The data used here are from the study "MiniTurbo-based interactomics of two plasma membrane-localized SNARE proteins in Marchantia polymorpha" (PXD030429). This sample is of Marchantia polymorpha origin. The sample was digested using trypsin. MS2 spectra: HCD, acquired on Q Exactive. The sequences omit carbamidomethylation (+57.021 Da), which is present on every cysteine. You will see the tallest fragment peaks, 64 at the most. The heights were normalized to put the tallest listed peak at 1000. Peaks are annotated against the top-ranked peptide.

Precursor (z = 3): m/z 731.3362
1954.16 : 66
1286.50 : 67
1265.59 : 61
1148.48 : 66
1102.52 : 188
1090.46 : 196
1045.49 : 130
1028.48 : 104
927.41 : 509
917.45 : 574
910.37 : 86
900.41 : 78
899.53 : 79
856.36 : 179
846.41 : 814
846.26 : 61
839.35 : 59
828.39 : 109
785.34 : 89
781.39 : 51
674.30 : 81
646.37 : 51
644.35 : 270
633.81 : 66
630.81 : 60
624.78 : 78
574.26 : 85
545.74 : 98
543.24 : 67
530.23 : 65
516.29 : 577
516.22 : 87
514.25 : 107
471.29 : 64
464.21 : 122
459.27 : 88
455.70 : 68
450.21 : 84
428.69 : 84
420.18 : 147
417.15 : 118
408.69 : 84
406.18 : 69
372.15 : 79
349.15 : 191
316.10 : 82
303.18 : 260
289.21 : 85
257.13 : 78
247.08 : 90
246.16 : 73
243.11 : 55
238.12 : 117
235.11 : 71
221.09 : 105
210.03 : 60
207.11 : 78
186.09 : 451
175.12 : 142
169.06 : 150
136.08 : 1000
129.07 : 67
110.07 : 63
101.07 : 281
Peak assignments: 175.12 [y(1) +R], 246.16 [y(2) +A], 303.18 [y(3) +G], 459.27 [y(5) +GV], 516.29 [y(6) +G], 644.35 [y(7) +Q], 846.41 [y(9) +DS], 917.45 [y(10) +A], 1045.49 [y(11) +Q], 1102.52 [y(12) +G], 1265.59 [y(13) +Y], 186.09 [b(2) +GQ], 349.15 [b(3) +Y], 543.24 [b(5) +GH], 785.34 [b(7) +NQ], 856.36 [b(8) +A], 428.69 [b(8)++], 927.41 [b(9) +A], 464.21 [b(9)++], 1090.46 [b(10) +Y], 545.74 [b(10)++], 574.26 [b(11)++ +G], 828.39 [y(9)-H2O], 900.41 [y(10)-NH3], 1028.48 [y(11)-NH3], 514.25 [y(11)-H2O++], 624.78 [y(13)-NH3++], 169.06 [b(2)-NH3], 839.35 [b(8)-NH3], 420.18 [b(8)-NH3++], 910.37 [b(9)-NH3], 455.70 [b(9)-NH3++], 129.07 [internal GA], 207.11 [internal AY-CO], 221.09 [internal YG], 235.11 [internal AY], 243.11 [internal NQ], 257.13 [internal GQA], 372.15 [internal GQAD], 101.07 [immonium Q], 110.07 [immonium H], 136.08 [immonium Y]
Top hit: GQYGHNQAAYGQADSQGGVGAR - 99%
Elemental formula: C90H134N32O33; Mass error: +3.5 ppm; Intensity explained: 83%; Bond coverage: 16 of 21; Precursor neutral mass: 2190.987 Da